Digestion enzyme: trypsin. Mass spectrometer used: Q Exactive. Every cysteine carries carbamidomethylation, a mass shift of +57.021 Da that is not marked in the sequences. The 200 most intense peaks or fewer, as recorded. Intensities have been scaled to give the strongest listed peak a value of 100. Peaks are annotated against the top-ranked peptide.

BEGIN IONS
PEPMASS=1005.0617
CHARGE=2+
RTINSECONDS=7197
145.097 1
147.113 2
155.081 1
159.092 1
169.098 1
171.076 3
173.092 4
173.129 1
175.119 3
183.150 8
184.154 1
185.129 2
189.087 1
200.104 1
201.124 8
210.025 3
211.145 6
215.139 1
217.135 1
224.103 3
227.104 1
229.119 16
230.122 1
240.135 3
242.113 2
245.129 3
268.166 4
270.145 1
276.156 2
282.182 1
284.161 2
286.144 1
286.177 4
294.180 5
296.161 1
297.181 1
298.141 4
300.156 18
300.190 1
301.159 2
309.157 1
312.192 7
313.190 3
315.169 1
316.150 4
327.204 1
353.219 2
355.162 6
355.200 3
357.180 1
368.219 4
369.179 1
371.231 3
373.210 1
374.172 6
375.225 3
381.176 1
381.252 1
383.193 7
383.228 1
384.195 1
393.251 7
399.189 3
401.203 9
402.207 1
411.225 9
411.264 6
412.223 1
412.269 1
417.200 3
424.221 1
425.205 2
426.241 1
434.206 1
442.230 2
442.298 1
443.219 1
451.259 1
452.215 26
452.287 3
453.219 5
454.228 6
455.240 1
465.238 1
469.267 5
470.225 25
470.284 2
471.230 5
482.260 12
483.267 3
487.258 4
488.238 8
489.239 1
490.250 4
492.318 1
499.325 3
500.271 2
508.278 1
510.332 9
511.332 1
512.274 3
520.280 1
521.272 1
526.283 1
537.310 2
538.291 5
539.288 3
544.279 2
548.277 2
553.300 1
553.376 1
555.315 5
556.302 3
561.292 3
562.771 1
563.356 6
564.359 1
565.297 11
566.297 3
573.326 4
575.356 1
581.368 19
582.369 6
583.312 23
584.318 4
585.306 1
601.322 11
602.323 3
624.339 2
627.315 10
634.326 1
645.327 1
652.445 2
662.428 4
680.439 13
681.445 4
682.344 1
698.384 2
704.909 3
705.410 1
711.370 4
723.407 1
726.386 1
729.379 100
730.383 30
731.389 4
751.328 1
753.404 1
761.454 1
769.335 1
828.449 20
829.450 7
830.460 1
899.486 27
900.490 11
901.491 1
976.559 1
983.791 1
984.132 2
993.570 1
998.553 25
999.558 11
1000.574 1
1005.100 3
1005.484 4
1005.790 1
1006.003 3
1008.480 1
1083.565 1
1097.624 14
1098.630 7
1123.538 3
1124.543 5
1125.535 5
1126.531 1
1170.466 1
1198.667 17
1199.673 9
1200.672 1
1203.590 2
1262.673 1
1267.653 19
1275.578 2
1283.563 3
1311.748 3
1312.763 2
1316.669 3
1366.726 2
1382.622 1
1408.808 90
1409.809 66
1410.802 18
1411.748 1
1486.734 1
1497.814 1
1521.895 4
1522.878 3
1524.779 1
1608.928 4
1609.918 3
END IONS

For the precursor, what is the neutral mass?
2008.109 Da = 2 × (m/z − 1.00728).

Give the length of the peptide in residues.
Residues: 20.

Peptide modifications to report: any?
No modification to report.

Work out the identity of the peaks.
- 145.097: int AT-CO
- 147.113: y1
- 155.081: int AT-H2O
- 169.098: int PA
- 171.076: int TS-H2O
- 173.092: int AT
- 183.150: int LP-CO
- 184.154: int LP-CO M+1
- 185.129: int LA
- 189.087: int TS
- 201.124: a2
- 211.145: int LP
- 215.139: int IT
- 229.119: b2
- 230.122: b2 M+1
- 240.135: int PAA
- 268.166: int AVP
- 276.156: y2
- 286.177: int LAT
- 294.180: int PIT-H2O
- 300.156: b3
- 301.159: b3 M+1
- 312.192: int PIT
- 355.162: int PAAD
- 357.180: int AADV
- 371.231: int TVVA
- 373.210: a4
- 375.225: y3
- 383.193: b4-H2O
- 384.195: b4-H2O M+1
- 401.203: b4
- 402.207: b4 M+1
- 411.264: int SLPI
- 412.269: int SLPI M+1
- 454.228: int PAADV
- 470.225: b5-H2O
- 471.230: b5-H2O M+1
- 488.238: b5
- 489.239: b5 M+1
- 490.250: y4
- 510.332: int PITVV
- 511.332: int PITVV M+1
- 561.292: y5
- 573.326: a6
- 581.368: int PITVVA
- 582.369: int PITVVA M+1
- 583.312: b6-H2O
- 584.318: b6-H2O M+1
- 601.322: b6
- 602.323: b6 M+1
- 704.909: y14++
- 705.410: y14++ M+1
- 711.370: y7-H2O
- 729.379: y7
- 730.383: y7 M+1
- 731.389: y7 M+2
- 761.454: y15++
- 828.449: y8
- 829.450: y8 M+1
- 830.460: y8 M+2
- 899.486: y9
- 900.490: y9 M+1
- 901.491: y9 M+2
- 993.570: b10-H2O
- 998.553: y10
- 999.558: y10 M+1
- 1097.624: y11
- 1098.630: y11 M+1
- 1198.667: y12
- 1199.673: y12 M+1
- 1200.672: y12 M+2
- 1311.748: y13
- 1408.808: y14
- 1409.809: y14 M+1
- 1410.802: y14 M+2
- 1521.895: y15
- 1608.928: y16
- 1609.918: y16 M+1

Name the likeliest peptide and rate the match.
DLATSLPITVVAVPAADVEK
Chance of being right: 0.99
Not ruled out: none
Likely also present: VNTPIAVLLQDGESAADIGK, charge 2, m/z 1006.04; its peaks: b3 315.169, b4 412.223, y12 1203.590, y13 1316.669